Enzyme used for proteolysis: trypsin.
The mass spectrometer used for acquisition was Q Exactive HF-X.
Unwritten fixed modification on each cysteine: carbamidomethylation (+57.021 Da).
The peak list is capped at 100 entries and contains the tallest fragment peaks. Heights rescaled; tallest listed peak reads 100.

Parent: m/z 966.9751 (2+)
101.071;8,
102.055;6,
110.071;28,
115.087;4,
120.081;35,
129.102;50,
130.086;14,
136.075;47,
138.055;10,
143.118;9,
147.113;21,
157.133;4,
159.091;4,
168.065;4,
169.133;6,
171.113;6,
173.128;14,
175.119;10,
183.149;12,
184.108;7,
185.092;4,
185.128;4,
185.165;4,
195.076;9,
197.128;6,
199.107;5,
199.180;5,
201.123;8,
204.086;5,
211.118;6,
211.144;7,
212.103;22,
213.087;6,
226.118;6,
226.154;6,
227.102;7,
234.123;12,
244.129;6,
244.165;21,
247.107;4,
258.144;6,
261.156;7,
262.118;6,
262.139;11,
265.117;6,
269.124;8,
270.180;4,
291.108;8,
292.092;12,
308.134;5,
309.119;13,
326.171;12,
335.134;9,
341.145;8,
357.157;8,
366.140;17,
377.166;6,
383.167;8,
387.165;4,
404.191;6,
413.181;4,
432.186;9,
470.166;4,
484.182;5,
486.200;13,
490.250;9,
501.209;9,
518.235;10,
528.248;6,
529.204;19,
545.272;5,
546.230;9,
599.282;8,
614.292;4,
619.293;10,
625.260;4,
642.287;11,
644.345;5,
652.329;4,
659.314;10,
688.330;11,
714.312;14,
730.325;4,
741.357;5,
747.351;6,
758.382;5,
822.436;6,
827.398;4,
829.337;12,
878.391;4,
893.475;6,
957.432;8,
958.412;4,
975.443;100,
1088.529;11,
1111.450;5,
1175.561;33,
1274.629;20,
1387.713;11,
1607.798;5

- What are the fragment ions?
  {"y8": 975.443, "y1-H2O": 129.102, "immonium Y": 136.075, "y10": 1175.561, "b2": 212.103, "y1": 147.113, "y11": 1274.629, "b5-NH3": 529.204, "b4-NH3": 366.140, "y1-NH3": 130.086, "internal PMQELD": 714.312, "internal SI-CO": 173.128, "internal PMQE": 486.200, "b3-NH3": 309.119, "internal IP-CO": 183.149, "y12": 1387.713, "y2": 262.139, "y9": 1088.529, "b6-NH3": 642.287, "a5": 518.235, "b6": 659.314, "y5": 619.293, "internal NGY": 335.134, "b5": 546.230, "y4": 490.250, "internal PNGY": 432.186, "b2-NH3": 195.076, "b4": 383.167, "internal PMQ": 357.157, "internal SI": 201.123, "immonium Q": 101.071, "internal PMQEL": 599.282, "y8-H2O": 957.432, "internal PNG": 269.124, "internal IP": 211.144, "a2": 184.108, "immonium E": 102.055, "y6": 747.351, "y3": 377.166, "y2-H2O": 244.129, "b7": 758.382, "b7-NH3": 741.357, "b3-H2O": 308.134, "y14": 1607.798, "internal PNGYL": 545.272, "y6-NH3": 730.325, "b8-H2O": 827.398, "y8-NH3": 958.412, "y7": 878.391}

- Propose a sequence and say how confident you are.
  NPNGYLVSIPMQELDDK, probability 0.99

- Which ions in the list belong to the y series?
  y1, y2, y3, y4, y5, y6, y7, y8, y9, y10, y11, y12 and y14.

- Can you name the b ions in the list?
  b2, b4, b5, b6 and b7.

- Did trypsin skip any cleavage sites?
  Missed cleavages: none.